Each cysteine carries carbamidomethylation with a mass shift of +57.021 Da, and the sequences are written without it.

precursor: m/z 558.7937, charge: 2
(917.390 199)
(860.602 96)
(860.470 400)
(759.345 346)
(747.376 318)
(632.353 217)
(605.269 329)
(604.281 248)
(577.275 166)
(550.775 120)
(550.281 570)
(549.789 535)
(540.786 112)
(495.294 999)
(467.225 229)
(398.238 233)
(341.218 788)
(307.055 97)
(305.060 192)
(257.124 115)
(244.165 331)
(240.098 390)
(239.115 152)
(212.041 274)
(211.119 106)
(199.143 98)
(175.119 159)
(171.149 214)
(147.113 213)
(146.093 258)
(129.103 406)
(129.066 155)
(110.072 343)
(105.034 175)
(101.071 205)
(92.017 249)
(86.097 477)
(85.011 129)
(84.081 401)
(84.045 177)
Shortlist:
  QQIDHPGPPK [99%]
Mods: none
Elemental formula: C49H77N15O15
Calculated monoisotopic mass: 1115.5724 Da
Share of listed intensity explained: 75%
Bonds covered: 8 of 9
Order taken from the database: none
Ion assignments: y1 (147.113), y2 (244.165), y3 (341.218), y4 (398.238), y5 (495.294), y6 (632.353), y7 (747.376), y8 (860.470), b2 (257.124), y1-H2O (129.103), b2-H2O (239.115), b2-NH3 (240.098), b4-H2O (467.225), b5-H2O (604.281), b5-NH3 (605.269), b7-NH3 (759.345), a1 (101.071), parent-H2O++ (549.789), parent-NH3++ (550.281), Imm-Q-NH3 (84.045), Imm-K-NH3 (84.081), Imm-L/I (86.097), Imm-H (110.072)

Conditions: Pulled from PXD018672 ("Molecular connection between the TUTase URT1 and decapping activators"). Sample source (organism): Arabidopsis thaliana. For digestion, trypsin was used.